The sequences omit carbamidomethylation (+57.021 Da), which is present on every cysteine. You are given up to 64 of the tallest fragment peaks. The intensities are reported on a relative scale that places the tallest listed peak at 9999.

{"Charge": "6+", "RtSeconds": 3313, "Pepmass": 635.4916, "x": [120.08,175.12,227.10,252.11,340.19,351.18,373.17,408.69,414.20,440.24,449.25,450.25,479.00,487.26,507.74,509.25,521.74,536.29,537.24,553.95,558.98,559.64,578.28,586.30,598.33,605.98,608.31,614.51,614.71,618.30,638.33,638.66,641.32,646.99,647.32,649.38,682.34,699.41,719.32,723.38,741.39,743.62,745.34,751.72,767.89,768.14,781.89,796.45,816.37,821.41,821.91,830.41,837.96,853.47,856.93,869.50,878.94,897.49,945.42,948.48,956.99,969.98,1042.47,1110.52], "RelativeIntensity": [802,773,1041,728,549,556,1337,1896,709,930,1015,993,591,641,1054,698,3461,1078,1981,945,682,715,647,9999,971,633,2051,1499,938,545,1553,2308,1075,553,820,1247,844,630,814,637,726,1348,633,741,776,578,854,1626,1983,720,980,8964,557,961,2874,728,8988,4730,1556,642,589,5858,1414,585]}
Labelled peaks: [(120.08, "imm(F)"), (175.12, "y1+"), (227.10, "internal PE"), (252.11, "internal GGH"), (340.19, "internal PEL"), (440.24, "b7-H2O++"), (449.25, "b7++"), (536.29, "b4+"), (553.95, "y15+++"), (586.30, "y16+++"), (598.33, "y4+"), (646.99, "b20+++"), (647.32, "b20+++ isotope"), (649.38, "b5+"), (682.34, "y12++"), (781.89, "y14++"), (796.45, "b6+"), (821.41, "b17++"), (821.91, "b17++ isotope"), (830.41, "y15++"), (856.93, "b18++"), (869.50, "a7+"), (878.94, "y16++"), (897.49, "b7+"), (969.98, "b20++"), (1110.52, "y10+")]
Ranked matches: {"RHLEIFTPPGGGGHGGAAPELPPAQPRPDAGGDFYLR": 0.90}
Mods: none
Chemical formula: C171H255N51O49
Explained intensity: 59%
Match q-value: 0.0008
Protein's organism: Homo sapiens
Measured neutral mass: 3806.906 Da
Residues the ladder does not order: R1-E4, P8-A17, P19-E20, A24-Q25, P26-R27, P28-D33, F34-L36

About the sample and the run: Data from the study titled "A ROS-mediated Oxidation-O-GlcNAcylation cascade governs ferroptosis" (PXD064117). The sample under study is from Homo sapiens. Digestion of the proteins employed trypsin. The mass spectrometer used was Orbitrap Fusion Lumos, with HCD as the fragmentation method.